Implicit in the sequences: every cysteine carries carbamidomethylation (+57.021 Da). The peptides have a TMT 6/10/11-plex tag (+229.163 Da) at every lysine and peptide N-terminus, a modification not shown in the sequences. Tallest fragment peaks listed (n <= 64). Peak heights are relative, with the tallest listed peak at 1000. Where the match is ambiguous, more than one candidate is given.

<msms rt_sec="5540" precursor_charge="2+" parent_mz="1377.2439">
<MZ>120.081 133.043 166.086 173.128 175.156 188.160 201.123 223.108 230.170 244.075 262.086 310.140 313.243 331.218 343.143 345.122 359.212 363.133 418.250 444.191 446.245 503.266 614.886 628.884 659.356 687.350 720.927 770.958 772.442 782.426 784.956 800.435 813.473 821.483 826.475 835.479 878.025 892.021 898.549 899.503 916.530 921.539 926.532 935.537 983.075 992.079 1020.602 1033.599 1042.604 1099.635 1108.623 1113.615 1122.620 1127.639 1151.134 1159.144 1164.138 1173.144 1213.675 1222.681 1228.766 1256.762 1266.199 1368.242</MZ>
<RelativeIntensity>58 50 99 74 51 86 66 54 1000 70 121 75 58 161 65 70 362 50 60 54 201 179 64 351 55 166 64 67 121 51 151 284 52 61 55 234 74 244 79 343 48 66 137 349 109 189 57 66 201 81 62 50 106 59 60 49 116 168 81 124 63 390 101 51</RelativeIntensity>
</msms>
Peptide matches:
#1 ESGPSLVKPSQTLSLTCTVSGF, 99%
Molecular formula: C115[13C]8H203N27[15N]2O39S
Precursor mass error: +0.4 ppm
Intensity explained: 81%
Backbone bonds with an ion: 18 of 21
Interpreted peaks:
imm(F)	120.081
imm(C(cam))	133.043
y1+	166.086
internal SL-CO	173.128
internal SL	201.123
y2+	223.108
cleaved tag	230.170
internal TC-H2O	244.075
internal TC	262.086
y3+	310.140
a1+	331.218
internal TCT-H2O	345.122
b1+	359.212
internal TCT	363.133
a2+	418.250
b2+	446.245
b3+	503.266
a5+	659.356
b5+	687.350
a6+	772.442
b6-H2O+	782.426
b11++	784.956
b6+	800.435
b12-H2O++	826.475
b12++	835.479
b13++	892.021
b7+	899.503
b14-H2O++	926.532
b14++	935.537
b15-H2O++	983.075
b15++	992.079
b16-H2O++	1033.599
b16++	1042.604
b17-H2O++	1113.615
b17++	1122.620
b18-H2O++	1164.138
b18++	1173.144
b19-H2O++	1213.675
b19++	1222.681
a8+	1228.766
b8+	1256.762
b20++	1266.199
parent-H2O++	1368.242

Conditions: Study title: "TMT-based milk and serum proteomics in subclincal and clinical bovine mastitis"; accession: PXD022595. The sample comes from Bos taurus. Sample conditions: material: serum. Proteins were proteolysed with trypsin. Recorded on Q Exactive.